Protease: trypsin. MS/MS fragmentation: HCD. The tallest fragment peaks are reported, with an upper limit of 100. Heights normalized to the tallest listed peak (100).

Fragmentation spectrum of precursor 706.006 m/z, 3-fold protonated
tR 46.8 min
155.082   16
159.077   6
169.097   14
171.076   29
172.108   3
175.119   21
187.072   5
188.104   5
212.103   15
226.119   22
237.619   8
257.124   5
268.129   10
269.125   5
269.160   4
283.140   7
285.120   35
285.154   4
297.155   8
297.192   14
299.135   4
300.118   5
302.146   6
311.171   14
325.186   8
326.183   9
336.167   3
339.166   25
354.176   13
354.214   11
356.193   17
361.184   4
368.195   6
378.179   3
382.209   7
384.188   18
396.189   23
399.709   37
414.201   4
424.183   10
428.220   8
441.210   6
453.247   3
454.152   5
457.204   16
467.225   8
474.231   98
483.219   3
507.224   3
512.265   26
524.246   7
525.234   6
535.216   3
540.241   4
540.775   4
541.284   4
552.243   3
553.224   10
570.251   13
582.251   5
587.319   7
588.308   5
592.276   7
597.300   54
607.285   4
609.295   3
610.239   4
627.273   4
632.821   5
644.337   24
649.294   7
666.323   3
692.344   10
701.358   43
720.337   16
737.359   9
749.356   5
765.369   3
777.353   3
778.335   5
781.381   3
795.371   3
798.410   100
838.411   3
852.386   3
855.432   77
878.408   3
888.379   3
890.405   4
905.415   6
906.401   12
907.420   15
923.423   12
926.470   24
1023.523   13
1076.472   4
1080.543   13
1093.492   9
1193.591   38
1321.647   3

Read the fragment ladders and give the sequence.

A neutral mass of 2114.996 Da follows from the precursor at m/z 706.006 with charge 3+.

Starting from water plus a proton (19.018), the y series reads from the C-terminus:
y1 175.119: +156.101 = R
y 361.184: +186.065 = maybe W, or A + D, or E + G; order not shown
y 474.231: +113.047 = P(+15.99)
y 587.319: +113.088 = L/I
y 644.337: +57.018 = G
y 701.358: +57.021 = G
y 798.410: +97.052 = P
y 855.432: +57.022 = G
y 926.470: +71.038 = A
y 1023.523: +97.053 = P
y 1080.543: +57.020 = G
y 1193.591: +113.048 = P(+15.99)
y 1321.647: +128.056 = maybe Q, or A + G; order not shown
From the end of the y ladder to the whole peptide (MH+): 794.36 = an unread stretch

Reading from the N-terminal end, the b series starts at a proton (1.007):
b 187.072: +186.065 = maybe W, or A + D, or E + G; order not shown
b 300.118: +113.046 = P(+15.99)
b 570.251: +270.133 = maybe N + R; order not shown
b 627.273: +57.022 = G
b 795.371: +168.098 = maybe A + P; order not shown
b 852.386: +57.015 = G
b 923.423: +71.037 = A
b 1093.492: +170.069 = an unread stretch

Partial sequence: [186.065 Da]P(+15.99)[270.133 Da]G[168.098 Da]GAP(+15.99)GPAGPGGLP(+15.99)[186.065 Da]R. L stands for leucine or isoleucine, which have the same mass.

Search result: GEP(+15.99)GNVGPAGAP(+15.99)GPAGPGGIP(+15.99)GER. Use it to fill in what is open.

The gap of 186.065 is GE, calculated 186.064.
The gap of 270.133 is GNV, calculated 270.133.
The gap of 168.098 is PA, calculated 168.090.
The gap of 186.065 is GE, calculated 186.064.
Calculated mass 2114.998 Da; observed 2114.996 Da.

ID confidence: 90%
Annotated peaks: y8 at 798.41 | y4 at 474.23 | y9 at 855.43 | y13++ at 597.30 | y7 at 701.36 | y13 at 1193.59 | y8++ at 399.71 | internal-P(+15.99)GN at 285.12 | internal-P(+15.99)G at 171.08 | y11++ at 512.27 | internal-AP(+15.99)GP at 339.17 | y6 at 644.34 | y10 at 926.47 | internal-P(+15.99)GPAG at 396.19 | internal-GPA at 226.12 | y1 at 175.12 | internal-P(+15.99)GNV at 384.19 | y4-NH3 at 457.20 | internal-GP at 155.08 | internal-GPG at 212.10 | internal-PA at 169.10 | y11 at 1023.52 | y12 at 1080.54 | b6 at 570.25 | b11 at 923.42 | b11-NH3 at 906.40 | b6-NH3 at 553.22 | internal-P(+15.99)GP at 268.13 | b13 at 1093.49 | internal-VGPA at 325.19 | y4++ at 237.62 | y9++ at 428.22 | internal-PAGA at 297.16 | internal-PAGAP(+15.99)G at 467.23 | y5 at 587.32 | internal-GPAG at 283.14 | internal-P(+15.99)GNVG at 441.21 | b11-H2O at 905.42 | internal-NVGP at 368.20 | a2 at 159.08 | b2 at 187.07 | b3 at 300.12 | internal-GPGG at 269.13 | b5-NH3 at 454.15 | b9-NH3 at 778.34 | y14++ at 632.82 | b7 at 627.27 | y12++ at 540.78 | b13-NH3 at 1076.47 | y3 at 361.18 | internal-GAP(+15.99)G at 299.14 | y5-H2O++ at 285.15 | b10 at 852.39 | y18-NH3++ at 765.37 | y8-NH3 at 781.38 | b9 at 795.37 | y9-NH3 at 838.41 | y15 at 1321.65 | b9-H2O at 777.35 | b6-H2O at 552.24